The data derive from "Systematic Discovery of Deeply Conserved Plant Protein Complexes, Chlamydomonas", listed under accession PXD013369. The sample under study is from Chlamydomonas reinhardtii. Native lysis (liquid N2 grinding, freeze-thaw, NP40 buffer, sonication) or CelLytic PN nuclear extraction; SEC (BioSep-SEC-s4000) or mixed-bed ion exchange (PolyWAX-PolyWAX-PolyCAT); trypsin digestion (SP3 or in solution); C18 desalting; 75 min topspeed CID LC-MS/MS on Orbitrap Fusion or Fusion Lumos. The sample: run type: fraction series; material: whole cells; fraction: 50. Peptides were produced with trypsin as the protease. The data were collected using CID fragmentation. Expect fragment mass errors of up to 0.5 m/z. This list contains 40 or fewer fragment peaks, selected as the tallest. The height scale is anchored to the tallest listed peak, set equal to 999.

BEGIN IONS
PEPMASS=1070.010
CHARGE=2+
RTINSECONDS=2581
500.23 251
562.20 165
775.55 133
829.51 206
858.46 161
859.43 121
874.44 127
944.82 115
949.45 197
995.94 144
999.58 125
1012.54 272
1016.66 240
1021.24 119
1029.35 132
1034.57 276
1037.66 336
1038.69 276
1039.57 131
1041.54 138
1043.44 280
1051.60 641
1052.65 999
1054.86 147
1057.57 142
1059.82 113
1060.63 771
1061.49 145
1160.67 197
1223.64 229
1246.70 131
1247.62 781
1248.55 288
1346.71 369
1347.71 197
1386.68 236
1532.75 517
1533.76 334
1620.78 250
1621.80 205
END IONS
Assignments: 562.20 [y(4)], 1160.67 [y(10)], 1247.62 [y(11) +S], 1346.71 [y(12) +V], 1532.75 [y(13) +W], 1041.54 [y(9)-18], 874.44 [b(8)-18], 1060.63 [p-18^2], 1248.55 [y(11) isotope], 1347.71 [y(12) isotope], 1533.76 [y(13) isotope]
Peptide call: SYEAGVWVSTNVQGVHYDK
Conf.: fairly high, 90%
Modified residues: none
Chemical formula: C96H139N25O31
Share of listed intensity explained: 37%
Cleavages seen: 5 of 18
Source protein: SOUL heme-binding protein (CHLRE_06g299700v5, A0A2K3DQW1)
Species: Chlamydomonas reinhardtii
Neutral mass: 2138.005 Da